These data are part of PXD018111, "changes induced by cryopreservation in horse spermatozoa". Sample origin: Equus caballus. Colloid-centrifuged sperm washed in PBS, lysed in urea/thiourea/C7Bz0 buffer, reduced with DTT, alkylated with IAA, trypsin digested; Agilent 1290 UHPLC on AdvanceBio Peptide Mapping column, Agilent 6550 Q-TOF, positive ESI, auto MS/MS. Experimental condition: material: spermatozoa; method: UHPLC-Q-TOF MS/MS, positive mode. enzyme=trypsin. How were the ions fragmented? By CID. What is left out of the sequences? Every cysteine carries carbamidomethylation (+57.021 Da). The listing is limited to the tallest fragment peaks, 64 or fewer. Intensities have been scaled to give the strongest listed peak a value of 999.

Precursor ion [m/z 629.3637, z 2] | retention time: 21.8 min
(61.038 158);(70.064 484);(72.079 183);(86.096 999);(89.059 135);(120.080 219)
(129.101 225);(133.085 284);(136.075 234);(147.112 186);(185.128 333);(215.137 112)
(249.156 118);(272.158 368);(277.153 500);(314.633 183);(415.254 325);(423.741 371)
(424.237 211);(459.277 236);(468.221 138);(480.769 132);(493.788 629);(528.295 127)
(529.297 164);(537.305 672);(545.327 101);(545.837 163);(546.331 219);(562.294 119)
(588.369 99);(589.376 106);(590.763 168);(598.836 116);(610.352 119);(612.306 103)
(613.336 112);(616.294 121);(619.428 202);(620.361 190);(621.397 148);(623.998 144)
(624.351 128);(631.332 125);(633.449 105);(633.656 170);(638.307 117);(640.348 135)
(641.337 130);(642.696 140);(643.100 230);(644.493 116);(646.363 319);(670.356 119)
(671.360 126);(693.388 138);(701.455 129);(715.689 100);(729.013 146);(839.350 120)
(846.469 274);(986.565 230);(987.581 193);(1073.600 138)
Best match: ALSPGMLGTALVK
Estimated probability: 90%
Runners-up: n/a
PTMs: none; Calculated mass: 1256.7162 Da
Assignments: y1 at 147.112, y6 at 588.369, y7 at 701.455, y10 at 986.565, y10^2 at 493.788, y11 at 1073.600, y11^2 at 537.305, b2 at 185.128, b3 at 272.158, b7 at 670.356, y1-H2O at 129.101, y11-H2O^2 at 528.295, prec-H2O^2 at 620.361, imm. P at 70.064, imm. V at 72.079, imm. L/I at 86.096